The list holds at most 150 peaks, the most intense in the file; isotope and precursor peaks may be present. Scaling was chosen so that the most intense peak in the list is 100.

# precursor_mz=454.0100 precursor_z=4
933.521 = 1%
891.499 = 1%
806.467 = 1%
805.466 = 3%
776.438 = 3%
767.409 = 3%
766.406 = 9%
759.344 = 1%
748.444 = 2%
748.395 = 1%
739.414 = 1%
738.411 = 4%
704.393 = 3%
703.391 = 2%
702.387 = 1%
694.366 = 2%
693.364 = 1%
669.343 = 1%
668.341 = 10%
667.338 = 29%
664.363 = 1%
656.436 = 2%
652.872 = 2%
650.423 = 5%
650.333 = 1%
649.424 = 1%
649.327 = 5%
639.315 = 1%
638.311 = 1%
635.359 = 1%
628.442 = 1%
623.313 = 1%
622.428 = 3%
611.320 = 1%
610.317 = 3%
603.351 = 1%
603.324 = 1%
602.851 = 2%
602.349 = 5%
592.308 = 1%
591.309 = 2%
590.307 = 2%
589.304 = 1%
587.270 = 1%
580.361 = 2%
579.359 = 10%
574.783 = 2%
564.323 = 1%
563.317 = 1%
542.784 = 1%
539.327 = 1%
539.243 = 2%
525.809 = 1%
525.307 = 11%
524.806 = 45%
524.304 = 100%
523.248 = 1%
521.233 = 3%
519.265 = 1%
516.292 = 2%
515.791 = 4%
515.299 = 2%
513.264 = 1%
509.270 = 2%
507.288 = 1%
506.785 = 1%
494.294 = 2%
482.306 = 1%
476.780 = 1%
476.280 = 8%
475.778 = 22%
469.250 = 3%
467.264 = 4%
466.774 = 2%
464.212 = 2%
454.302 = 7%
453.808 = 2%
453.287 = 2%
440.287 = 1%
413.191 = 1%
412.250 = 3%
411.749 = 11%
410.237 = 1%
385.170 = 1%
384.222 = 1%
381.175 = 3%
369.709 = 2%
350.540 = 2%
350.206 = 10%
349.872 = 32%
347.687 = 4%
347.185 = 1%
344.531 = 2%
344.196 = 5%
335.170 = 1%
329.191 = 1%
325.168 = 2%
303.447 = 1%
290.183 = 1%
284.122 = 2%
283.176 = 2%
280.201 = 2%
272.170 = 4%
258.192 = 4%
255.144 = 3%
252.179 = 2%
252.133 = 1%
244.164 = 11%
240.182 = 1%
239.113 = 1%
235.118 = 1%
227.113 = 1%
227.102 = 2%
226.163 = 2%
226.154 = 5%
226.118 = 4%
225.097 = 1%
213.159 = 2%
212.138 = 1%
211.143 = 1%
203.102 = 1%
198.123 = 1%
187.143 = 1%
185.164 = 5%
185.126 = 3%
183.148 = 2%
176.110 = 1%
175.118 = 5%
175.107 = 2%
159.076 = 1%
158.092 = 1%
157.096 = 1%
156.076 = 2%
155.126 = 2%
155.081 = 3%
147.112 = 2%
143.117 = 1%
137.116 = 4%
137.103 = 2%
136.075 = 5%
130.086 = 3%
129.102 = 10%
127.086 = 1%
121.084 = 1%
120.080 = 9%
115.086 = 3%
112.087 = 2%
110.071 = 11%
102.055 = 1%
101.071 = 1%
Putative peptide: KPGPETGVPQSRPPIPR
Match probability: 90%
Matched intensity: 71%
Cleavages seen: 12 of 16
Protein match: E3 ubiquitin-protein ligase RNF43 (RNF43, Q68DV7)
Position in protein: 568-584
Taxon: Homo sapiens
Order taken from the database: K1-P2, P4-E5, S11-R12, P14-I15
Peak assignments: 101.071 -> immonium Q, 102.055 -> immonium E, 112.087 -> immonium R-NH3, 127.086 -> int. PG-CO, 129.102 -> int. GV-CO, 155.081 -> int. PG, 157.096 -> int. GV, 158.092 -> y1-NH3, 159.076 -> int. TG, 175.118 -> y1, 183.148 -> int. PI-CO, 198.123 -> int. PQ-CO, 211.143 -> int. PI, 226.118 -> int. PQ, 226.154 -> b2, 227.102 -> int. PE, 252.133 -> int. PGP, 255.144 -> y2-NH3, 272.170 -> y2, 283.176 -> b3, 284.122 -> int. GPE, 290.183 -> y5++, 325.168 -> b7-H2O++, 349.872 -> y9+++, 350.206 -> y9+++ M+1, 350.540 -> y9+++ M+2, 381.175 -> int. PGPE, 385.170 -> int. GPET, 411.749 -> y7++, 412.250 -> y7++ M+1, 466.774 -> y8-H2O++, 467.264 -> y8-NH3++, 469.250 -> int. PQSR, 475.778 -> y8++, 476.280 -> y8++ M+1, 476.780 -> y8++ M+2, 482.306 -> y4, 509.270 -> b5, 515.299 -> y9-H2O++, 515.791 -> y9-NH3++, 516.292 -> y9-NH3++ M+1, 524.304 -> y9++, 524.806 -> y9++ M+1, 525.307 -> y9++ M+2, 525.809 -> y9++ M+3, 539.243 -> int. PGPETG, 579.359 -> y5, 580.361 -> y5 M+1, 602.349 -> y11++, 602.851 -> y11++ M+1, 603.351 -> y11++ M+2, 610.317 -> b6, 611.320 -> b6 M+1, 649.327 -> b7-H2O, 650.333 -> b7-H2O M+1, 652.872 -> y12++, 667.338 -> b7, 668.341 -> b7 M+1, 669.343 -> b7 M+2, 738.411 -> a8, 739.414 -> a8 M+1, 748.395 -> b8-H2O, 766.406 -> b8, 767.409 -> b8 M+1, 805.466 -> y7-NH3, 806.467 -> y7-NH3 M+1, 933.521 -> y8-NH3

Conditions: The sample under study is from Homo sapiens. Experimental condition: strain: HEK293; material: cells; method: SILAC labelling; fraction: 04. Proteolytic enzyme: trypsin. Dissociation method: HCD.